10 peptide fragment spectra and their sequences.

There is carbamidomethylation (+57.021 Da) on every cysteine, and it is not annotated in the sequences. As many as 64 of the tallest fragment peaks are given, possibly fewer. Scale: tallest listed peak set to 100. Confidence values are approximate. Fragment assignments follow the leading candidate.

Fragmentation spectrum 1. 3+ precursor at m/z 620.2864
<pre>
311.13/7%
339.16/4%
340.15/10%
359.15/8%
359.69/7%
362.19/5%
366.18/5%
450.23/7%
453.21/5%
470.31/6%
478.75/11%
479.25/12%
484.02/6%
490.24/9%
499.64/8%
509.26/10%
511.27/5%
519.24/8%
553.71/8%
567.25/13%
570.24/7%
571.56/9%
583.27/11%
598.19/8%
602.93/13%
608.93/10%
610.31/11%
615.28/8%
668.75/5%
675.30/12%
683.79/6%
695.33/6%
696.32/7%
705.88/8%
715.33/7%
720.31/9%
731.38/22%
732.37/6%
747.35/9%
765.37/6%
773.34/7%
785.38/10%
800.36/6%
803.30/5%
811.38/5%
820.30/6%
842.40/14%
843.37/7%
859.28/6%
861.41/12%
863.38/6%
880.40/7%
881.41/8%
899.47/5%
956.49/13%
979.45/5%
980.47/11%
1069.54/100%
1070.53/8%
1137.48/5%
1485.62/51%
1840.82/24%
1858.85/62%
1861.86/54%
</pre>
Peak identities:
- 842.40: y7
- 979.45: y8
- 583.27: y9++
- 747.35: y12++
- 861.41: y14++
- 366.18: b3
- 880.40: b7
- 1485.62: b12
- 863.38: b7-NH3
- 1858.85: precursor
Peptide candidates:
1. HDIEAQWHDESHLNK [90%]
Intensity explained: 24%
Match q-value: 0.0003
Source protein: N-acetyllactosaminide alpha-1,3-galactosyltransferase (Ggta1, P23336)
Protein positions: 334-348

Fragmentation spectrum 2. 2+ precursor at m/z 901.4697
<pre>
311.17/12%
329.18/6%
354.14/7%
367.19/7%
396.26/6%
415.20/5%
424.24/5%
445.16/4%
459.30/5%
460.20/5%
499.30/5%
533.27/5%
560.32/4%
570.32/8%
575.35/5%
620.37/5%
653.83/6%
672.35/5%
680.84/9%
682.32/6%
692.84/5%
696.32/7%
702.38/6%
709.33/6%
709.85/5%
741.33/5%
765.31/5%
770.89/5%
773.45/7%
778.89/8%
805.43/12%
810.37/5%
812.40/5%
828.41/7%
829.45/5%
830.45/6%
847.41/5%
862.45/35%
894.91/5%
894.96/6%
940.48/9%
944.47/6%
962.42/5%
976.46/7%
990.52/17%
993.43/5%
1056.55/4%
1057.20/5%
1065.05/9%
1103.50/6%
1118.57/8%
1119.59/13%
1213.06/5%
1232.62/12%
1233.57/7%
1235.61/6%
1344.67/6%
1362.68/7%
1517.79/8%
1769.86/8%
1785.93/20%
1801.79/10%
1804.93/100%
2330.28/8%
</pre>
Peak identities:
- 805.43: y7
- 862.45: y8
- 990.52: y9
- 1118.57: y10
- 1232.62: y11
- 680.84: y12++
- 329.18: b3
- 570.32: b5
- 940.48: b8
- 778.89: y14-H2O++
- 311.17: b3-H2O
Peptide candidates:
1. LNTLQNQQGNAFQGLR [90%]
Intensity explained: 24%
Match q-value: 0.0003
Source protein: Cilia- and flagella-associated protein 44 (Cfap44, E9Q5M6)
Protein positions: 1773-1788

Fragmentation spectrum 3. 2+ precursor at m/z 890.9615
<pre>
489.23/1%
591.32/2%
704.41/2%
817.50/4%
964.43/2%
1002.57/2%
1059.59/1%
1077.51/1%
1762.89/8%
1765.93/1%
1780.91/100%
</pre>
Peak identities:
- 964.43: y10
- 1077.51: y11
- 591.32: b5
- 704.41: b6
- 1002.57: b9
- 1059.59: b10
- 489.23: y5-H2O
- 1780.91: precursor
Peptide candidates:
1. RVYATILNAGTNTDGSK [90%]
Intensity explained: 89%
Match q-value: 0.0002
Source protein: Fatty acid synthase (Fasn, P19096)
Protein positions: 241-257

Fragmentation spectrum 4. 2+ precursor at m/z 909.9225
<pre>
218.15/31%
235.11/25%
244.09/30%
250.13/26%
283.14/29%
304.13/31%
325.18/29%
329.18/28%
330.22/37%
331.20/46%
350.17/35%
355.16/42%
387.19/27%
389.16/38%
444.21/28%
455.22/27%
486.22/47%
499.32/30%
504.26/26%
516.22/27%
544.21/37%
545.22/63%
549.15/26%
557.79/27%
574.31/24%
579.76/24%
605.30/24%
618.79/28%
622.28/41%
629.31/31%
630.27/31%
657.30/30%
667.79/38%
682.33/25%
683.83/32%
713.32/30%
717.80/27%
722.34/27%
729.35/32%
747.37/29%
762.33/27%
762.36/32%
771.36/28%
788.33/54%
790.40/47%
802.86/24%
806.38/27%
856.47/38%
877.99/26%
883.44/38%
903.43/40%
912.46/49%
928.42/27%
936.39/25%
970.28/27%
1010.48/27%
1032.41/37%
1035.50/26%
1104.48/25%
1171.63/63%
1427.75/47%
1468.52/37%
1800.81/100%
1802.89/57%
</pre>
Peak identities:
- 771.36: y7
- 244.09: b2
- 544.21: b4
- 657.30: b5
- 629.31: y11-H2O++
- 516.22: b8-NH3++
Peptide candidates:
1. ENYHIYDISSFSESK [90%]
Intensity explained: 8%
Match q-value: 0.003
Source protein: 1-phosphatidylinositol 4,5-bisphosphate phosphodiesterase delta-4 (Plcd4, Q8K3R3)
Protein positions: 558-572

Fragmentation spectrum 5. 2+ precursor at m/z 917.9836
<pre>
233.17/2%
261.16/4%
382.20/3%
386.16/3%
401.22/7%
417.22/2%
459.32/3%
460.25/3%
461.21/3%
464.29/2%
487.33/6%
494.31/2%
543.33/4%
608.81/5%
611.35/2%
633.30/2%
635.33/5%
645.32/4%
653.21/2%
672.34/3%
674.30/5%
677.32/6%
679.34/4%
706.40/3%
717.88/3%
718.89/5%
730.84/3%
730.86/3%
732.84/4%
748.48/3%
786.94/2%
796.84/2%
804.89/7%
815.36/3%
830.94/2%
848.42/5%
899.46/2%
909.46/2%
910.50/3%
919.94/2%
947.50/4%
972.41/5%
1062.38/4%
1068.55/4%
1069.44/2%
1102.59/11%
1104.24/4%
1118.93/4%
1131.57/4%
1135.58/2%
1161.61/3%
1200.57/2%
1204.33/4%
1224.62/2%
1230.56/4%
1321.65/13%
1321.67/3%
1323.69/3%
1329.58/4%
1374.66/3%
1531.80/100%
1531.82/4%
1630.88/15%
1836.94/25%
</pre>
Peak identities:
- 464.29: y4
- 611.35: y5
- 1321.67: y13
- 717.88: y14++
- 1531.80: y15
- 1630.88: y16
- 401.22: b4
- 848.42: b9
- 1224.62: b13
- 1135.58: b12-H2O
- 909.46: precursor-NH3++
Peptide candidates:
1. FGVPLGYGGPHAAFFAVK [90%]
Intensity explained: 39%
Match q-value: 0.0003
Source protein: Glycine dehydrogenase (decarboxylating), mitochondrial (Gldc, Q91W43)
Protein positions: 325-342

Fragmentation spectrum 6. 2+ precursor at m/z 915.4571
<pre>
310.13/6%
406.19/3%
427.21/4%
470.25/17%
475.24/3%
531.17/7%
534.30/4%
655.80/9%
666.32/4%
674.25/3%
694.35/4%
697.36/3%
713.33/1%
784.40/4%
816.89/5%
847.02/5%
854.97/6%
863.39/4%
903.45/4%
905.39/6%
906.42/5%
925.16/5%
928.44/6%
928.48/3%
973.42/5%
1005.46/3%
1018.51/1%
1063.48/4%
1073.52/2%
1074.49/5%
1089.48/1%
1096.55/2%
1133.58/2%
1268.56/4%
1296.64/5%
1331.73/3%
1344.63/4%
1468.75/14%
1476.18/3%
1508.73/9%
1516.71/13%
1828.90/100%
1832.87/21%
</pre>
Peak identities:
- 470.25: y4
- 1018.51: y9
- 1133.58: y10
- 1296.64: y11
- 534.30: b5
- 697.36: b6
- 1005.46: b9-H2O
Peptide candidates:
1. SIAVYYDNPHTVPPEK [90%]
Intensity explained: 11%
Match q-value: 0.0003
Source protein: Testis-expressed protein 264 homolog (Tex264, E9Q137)
Protein positions: 76-91

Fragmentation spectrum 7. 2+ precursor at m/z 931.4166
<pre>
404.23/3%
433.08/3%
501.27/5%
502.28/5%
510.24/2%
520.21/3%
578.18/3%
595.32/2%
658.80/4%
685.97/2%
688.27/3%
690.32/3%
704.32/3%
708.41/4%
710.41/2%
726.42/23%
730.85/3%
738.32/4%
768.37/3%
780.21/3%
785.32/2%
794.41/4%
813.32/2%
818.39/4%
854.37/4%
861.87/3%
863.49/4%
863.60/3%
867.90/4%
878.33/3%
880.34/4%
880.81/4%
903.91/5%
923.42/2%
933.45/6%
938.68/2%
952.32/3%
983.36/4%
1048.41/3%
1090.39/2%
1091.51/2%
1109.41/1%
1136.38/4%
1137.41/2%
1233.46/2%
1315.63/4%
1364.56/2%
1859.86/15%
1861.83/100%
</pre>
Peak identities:
- 404.23: y3
- 501.27: y4
- 726.42: y6
- 863.49: y7
- 1315.63: y10
- 738.32: y11++
- 1233.46: b10
- 708.41: y6-H2O
- 1861.83: precursor
Peptide candidates:
1. GVTECYECHPKPTQR [99%]
Intensity explained: 52%
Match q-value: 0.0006
Source protein: SUMO-activating enzyme subunit 2 (Uba2, Q9Z1F9)
Protein positions: 154-168

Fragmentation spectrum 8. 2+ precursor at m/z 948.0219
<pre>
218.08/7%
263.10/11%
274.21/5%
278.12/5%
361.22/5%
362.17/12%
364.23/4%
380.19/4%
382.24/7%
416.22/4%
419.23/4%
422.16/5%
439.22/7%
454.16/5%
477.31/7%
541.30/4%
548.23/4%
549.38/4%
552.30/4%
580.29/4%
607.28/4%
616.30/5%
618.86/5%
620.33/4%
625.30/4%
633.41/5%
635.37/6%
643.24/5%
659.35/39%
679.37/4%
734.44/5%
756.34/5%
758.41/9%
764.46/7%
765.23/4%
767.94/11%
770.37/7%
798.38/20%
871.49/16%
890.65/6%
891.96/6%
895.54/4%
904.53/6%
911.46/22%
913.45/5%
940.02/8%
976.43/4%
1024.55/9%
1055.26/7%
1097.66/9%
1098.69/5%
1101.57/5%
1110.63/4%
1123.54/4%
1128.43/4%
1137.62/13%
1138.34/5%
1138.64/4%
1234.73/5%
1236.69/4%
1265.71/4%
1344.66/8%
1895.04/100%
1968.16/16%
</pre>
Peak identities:
- 659.35: y7
- 758.41: y8
- 871.49: y9
- 1097.66: y11
- 1234.73: y12
- 263.10: b2
- 362.17: b3
- 798.38: b7
- 911.46: b8
- 1024.55: b9
- 1137.62: b10
- 1236.69: b11
- 618.86: b11++
- 1895.04: precursor
- 364.23: int(HLL)
- 380.19: int(EHL)
Peptide candidates:
1. DFVLGEHLLLVGNQGVGK [90%]
Intensity explained: 52%
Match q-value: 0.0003
Source protein: von Willebrand factor A domain-containing protein 8 (Vwa8, Q8CC88)
Protein positions: 769-786

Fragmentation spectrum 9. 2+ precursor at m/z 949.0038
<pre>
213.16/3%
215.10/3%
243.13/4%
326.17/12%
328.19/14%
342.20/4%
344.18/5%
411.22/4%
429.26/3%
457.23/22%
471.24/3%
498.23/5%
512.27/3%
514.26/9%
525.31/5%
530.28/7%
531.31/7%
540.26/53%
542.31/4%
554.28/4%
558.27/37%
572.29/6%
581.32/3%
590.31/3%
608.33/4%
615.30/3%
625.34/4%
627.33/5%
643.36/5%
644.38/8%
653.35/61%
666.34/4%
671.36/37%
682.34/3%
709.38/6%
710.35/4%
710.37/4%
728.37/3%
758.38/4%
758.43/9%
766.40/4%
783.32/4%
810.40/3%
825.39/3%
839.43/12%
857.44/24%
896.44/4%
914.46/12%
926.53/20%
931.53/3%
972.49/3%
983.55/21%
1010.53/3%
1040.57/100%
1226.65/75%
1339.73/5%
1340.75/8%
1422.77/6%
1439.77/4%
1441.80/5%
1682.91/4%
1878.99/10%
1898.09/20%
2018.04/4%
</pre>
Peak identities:
- 531.31: y5
- 758.43: y7
- 926.53: y9
- 983.55: y10
- 1040.57: y11
- 1226.65: y12
- 1339.73: y13
- 1682.91: y16
- 328.19: b3
- 457.23: b4
- 558.27: b5
- 671.36: b6
- 857.44: b7
- 914.46: b8
- 1422.77: y14-H2O
- 540.26: b5-H2O
- 653.35: b6-H2O
- 839.43: b7-H2O
- 896.44: b8-H2O
- 530.28: a5
- 326.17: int(LET-H2O)
- 342.20: int(VLE)
- 344.18: int(LET)
Peptide candidates:
1. DVLETLWGGPANLEAIAK [99%]
Intensity explained: 75%
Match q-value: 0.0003
Source protein: Ethylmalonyl-CoA decarboxylase (Echdc1, Q9D9V3)
Protein positions: 299-316

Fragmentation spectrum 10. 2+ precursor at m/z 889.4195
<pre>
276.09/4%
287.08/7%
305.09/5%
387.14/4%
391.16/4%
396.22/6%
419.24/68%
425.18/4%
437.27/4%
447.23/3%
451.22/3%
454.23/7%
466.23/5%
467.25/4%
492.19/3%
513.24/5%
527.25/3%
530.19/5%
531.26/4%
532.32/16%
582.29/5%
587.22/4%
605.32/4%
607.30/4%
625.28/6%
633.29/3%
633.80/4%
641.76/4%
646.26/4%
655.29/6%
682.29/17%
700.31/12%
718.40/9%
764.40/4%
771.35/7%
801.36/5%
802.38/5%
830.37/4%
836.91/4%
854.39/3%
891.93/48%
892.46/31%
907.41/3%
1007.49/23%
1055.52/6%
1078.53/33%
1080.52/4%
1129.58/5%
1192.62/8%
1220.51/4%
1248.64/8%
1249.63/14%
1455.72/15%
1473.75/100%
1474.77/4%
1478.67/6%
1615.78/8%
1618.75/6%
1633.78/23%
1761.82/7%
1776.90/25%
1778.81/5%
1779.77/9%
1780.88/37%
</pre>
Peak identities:
- 419.24: y3
- 532.32: y4
- 718.40: y5
- 892.46: y7
- 1007.49: y8
- 1078.53: y9
- 1248.64: y11
- 1473.75: y13
- 1633.78: y14
- 305.09: b3
- 530.19: b5
- 587.22: b6
- 700.31: b7
- 771.35: b8
- 531.26: y9-NH3++
- 1455.72: y13-H2O
- 1615.78: y14-H2O
- 287.08: b3-H2O
- 682.29: b7-H2O
- 396.22: int(PQGL)
- 582.29: int(PQGLAD)
Peptide candidates:
1. GSCPQGLADSSWIPFR [99%]
Intensity explained: 57%
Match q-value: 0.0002
Source protein: C-type mannose receptor 2 (Mrc2, Q64449)
Protein positions: 1257-1272

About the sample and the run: Sample species: Mus musculus. The proteins were cleaved with trypsin. MS used: timsTOF Pro. Fragments with a clear isotope pattern were recalculated as singly charged ions.